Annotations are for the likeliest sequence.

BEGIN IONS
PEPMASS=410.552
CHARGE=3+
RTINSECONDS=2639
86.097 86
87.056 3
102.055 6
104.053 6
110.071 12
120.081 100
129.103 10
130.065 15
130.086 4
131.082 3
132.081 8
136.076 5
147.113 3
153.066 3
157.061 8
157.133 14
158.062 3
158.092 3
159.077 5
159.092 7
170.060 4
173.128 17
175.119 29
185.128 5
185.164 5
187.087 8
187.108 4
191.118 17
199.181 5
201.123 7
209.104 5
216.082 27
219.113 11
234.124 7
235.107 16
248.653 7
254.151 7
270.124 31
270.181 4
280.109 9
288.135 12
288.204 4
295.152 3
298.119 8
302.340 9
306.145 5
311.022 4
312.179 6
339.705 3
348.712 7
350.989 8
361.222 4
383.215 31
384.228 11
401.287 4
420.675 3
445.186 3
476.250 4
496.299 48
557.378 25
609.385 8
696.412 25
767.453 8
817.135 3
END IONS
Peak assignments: 120.081 = imm(F); 86.097 = imm(L/I); 496.299 = y4; 383.215 = y3; 175.119 = y1; 696.412 = y6; 173.128 = internal SI-CO; 191.118 = internal FA-CO; 157.133 = internal LA-CO; 288.135 = a2; 110.071 = imm(H); 219.113 = internal FA; 384.228 = y7++; 609.385 = y5; 767.453 = y7; 298.119 = b2-H2O; 159.092 = imm(W); 201.123 = internal SI; 348.712 = y6++; 248.653 = y4++; 102.055 = a1; 312.179 = y2; 185.128 = internal LA; 306.145 = internal FAS; 159.077 = internal AS; 209.104 = internal AH; 295.152 = y2-NH3; 158.092 = y1-NH3; 339.705 = y6-H2O++; 131.082 = internal AS-CO; 445.186 = b3-H2O
Top hit: EWFASILAHR, probability 99%
Protein match: Protein 21.1 (QR46_0149, A0A132P0H8)
Taxon: Giardia duodenalis

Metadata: This one is from Giardia duodenalis assemblage B. The sample: strain: WBC6; material: trophozoites; genotype: wild type (untransfected); medium: modified TYI-S-33. The protease here was trypsin. Mass spectrometer Q Exactive HF, fragmentation HCD.